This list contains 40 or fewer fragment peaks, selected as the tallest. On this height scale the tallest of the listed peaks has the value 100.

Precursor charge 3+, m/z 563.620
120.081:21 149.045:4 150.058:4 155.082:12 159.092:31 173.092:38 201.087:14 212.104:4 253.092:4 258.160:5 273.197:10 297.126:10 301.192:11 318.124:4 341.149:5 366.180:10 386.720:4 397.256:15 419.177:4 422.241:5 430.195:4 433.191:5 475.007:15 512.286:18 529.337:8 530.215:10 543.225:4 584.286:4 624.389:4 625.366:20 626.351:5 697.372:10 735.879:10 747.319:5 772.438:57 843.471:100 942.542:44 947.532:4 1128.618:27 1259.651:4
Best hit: AEQTMWVAFIDHLK (99%)
Calculated mass: 1687.8392 Da
Intensity explained: 77%
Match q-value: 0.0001
Measured neutral mass: 1687.838 Da
Residues whose order the peaks leave open: A1-E2, Q3-T4, H12-K14
Annotation:
imm F 120.081
imm W 159.092
a2 173.092
b2 201.087
int DH 253.092
int IDH 366.180
y6(2+) 386.720
y3 397.256
int TMW 419.177
y7(2+) 422.241
b4 430.195
y4 512.286
b5-H2O 543.225
y5 625.366
y12-H2O(2+) 735.879
b6 747.319
y6 772.438
y7 843.471
y8 942.542
y9 1128.618
y10 1259.651

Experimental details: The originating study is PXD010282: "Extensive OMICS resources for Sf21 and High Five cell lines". The study covers Spodoptera frugiperda and Trichoplusia ni. Sample details: strain: High Five; material: cells; extract: tryptic peptides, high pH reversed-phase prefractionated; method: MaxQuant Andromeda peak list, HCD FTMS. The digestion used trypsin. Charge deconvolution was applied to those fragments whose charge was readable.